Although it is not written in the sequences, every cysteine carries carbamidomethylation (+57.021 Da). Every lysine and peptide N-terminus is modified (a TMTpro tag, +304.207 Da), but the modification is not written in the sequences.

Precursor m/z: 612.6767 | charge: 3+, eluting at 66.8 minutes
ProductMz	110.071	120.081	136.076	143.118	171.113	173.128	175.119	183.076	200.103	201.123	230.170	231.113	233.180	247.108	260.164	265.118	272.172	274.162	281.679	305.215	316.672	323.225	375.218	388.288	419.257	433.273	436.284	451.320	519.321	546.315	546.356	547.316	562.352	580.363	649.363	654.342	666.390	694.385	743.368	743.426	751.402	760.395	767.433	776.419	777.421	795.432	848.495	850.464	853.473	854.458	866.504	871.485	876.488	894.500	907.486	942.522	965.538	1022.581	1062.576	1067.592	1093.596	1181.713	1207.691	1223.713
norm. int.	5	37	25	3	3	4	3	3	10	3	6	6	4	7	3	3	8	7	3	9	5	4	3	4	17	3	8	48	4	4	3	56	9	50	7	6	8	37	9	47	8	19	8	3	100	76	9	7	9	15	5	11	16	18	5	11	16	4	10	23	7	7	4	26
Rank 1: NQFTVAQYEK (99%)
Intensity explained: 74%; Backbone bonds with an ion: 9 of 9; From protein: Sulfotransferase 1 family member D1 (Sult1d1, G3V9R3); Location: 266-275
Fragment matches:
- y(1) +K, 451.320
- y(2) +E, 580.363
- y(3) +Y, 743.426
- y(4) +Q, 871.485
- y(5) +A, 942.522
- b(1) +N, 419.257
- b(2) +Q, 547.316
- b(3) +F, 694.385
- b(4) +T, 795.432
- b(5) +V, 894.500
- b(6) +A, 965.538
- b(7) +Q, 1093.596
- y(2)-H2O, 562.352
- y(2)-H2O 2+, 281.679
- y(4)-H2O, 853.473
- y(4)-NH3, 854.458
- b(4)-H2O, 777.421
- b(5)-H2O, 876.488
- a(2), 519.321
- a(3), 666.390
- a(4), 767.433
- a(5), 866.504
- int VA-CO, 143.118
- int VA, 171.113
- int TV-CO, 173.128
- int AQ, 200.103
- int TV, 201.123
- Imm-F, 120.081
- Imm-Y, 136.076
- intact tag, 305.215

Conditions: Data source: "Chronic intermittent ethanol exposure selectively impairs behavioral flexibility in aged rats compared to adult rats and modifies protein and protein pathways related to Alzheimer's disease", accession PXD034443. Sample: Rattus norvegicus. Conditions of this sample: material: hippocampus; time: young adult (8 weeks old at start); tmt mix: ethanol gavage and water gavage rats; fraction: 5. The protease here was trypsin. Source instrument: Q Exactive HF.